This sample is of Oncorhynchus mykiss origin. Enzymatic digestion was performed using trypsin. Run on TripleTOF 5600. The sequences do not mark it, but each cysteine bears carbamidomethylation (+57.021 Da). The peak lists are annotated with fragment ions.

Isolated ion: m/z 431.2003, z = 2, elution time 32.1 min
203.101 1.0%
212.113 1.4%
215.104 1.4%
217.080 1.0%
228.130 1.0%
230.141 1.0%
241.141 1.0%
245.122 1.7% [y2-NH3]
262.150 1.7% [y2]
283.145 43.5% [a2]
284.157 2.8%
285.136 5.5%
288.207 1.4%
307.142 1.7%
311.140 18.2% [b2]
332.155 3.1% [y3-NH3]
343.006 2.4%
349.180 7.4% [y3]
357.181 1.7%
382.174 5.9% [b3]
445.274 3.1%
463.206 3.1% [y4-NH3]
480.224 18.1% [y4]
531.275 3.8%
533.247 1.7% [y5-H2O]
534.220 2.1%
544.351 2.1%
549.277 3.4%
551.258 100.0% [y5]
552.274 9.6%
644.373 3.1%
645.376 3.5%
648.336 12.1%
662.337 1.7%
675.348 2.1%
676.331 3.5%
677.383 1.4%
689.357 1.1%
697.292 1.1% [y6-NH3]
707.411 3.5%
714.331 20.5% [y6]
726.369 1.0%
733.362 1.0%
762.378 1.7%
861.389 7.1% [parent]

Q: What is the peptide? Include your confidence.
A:
#1 FYAMSSR (prob. 99%)